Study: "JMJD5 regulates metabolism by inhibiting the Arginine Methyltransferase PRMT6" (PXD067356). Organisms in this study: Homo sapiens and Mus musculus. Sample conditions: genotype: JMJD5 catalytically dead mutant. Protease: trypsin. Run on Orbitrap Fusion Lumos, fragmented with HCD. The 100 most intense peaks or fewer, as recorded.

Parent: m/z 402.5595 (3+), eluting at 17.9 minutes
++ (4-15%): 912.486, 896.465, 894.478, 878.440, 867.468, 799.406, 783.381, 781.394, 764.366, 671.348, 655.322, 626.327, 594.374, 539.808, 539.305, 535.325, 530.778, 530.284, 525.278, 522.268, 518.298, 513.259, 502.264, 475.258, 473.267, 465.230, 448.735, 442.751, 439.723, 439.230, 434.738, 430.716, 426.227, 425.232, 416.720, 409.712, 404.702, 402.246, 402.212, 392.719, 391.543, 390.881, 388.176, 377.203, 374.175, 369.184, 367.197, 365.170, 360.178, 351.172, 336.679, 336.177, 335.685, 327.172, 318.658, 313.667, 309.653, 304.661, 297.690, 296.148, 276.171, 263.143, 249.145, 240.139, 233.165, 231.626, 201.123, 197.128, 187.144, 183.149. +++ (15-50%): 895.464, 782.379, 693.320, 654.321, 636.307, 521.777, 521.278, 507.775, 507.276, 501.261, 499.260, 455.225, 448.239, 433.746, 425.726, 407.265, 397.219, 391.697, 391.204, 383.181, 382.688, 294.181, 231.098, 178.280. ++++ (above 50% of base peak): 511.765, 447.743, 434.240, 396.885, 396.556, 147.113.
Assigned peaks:
* 147.113 = y1
* 294.181 = y2
* 407.265 = y3
* 535.325 = y4
* 475.258 = y7^2+
* 539.305 = y8^2+
* 671.348 = b5
* 336.177 = b5^2+
* 799.406 = b6
* 912.486 = b7
* 530.284 = b8^2+
* 276.171 = y2-H2O
* 518.298 = y4-NH3
* 525.278 = b4-NH3
* 263.143 = b4-NH3^2+
* 654.321 = b5-NH3
* 327.172 = b5-H2O^2+
* 781.394 = b6-H2O
* 782.379 = b6-NH3
* 391.204 = b6-H2O^2+
* 391.697 = b6-NH3^2+
* 894.478 = b7-H2O
* 895.464 = b7-NH3
* 447.743 = b7-H2O^2+
* 448.239 = b7-NH3^2+
* 521.278 = b8-H2O^2+
* 396.556 = precursor-H2O^3+
* 396.885 = precursor-NH3^3+
* 336.679 = b5^2+ isotope
* 397.219 = precursor-NH3^3+ isotope
* 521.777 = b8-H2O^2+ isotope
* 539.808 = y8^2+ isotope
* 655.322 = b5-NH3 isotope
* 783.381 = b6-NH3 isotope
* 896.465 = b7-NH3 isotope
Plausible peptides: {"QKREEQLFK": "confident, 99%"}
Mods: none | Chemical formula: C53H88N16O16 | Theoretical neutral mass: 1204.6564 Da | Share of listed intensity explained: 49% | Bond coverage: 6 of 8 | Measured neutral mass: 1204.657 Da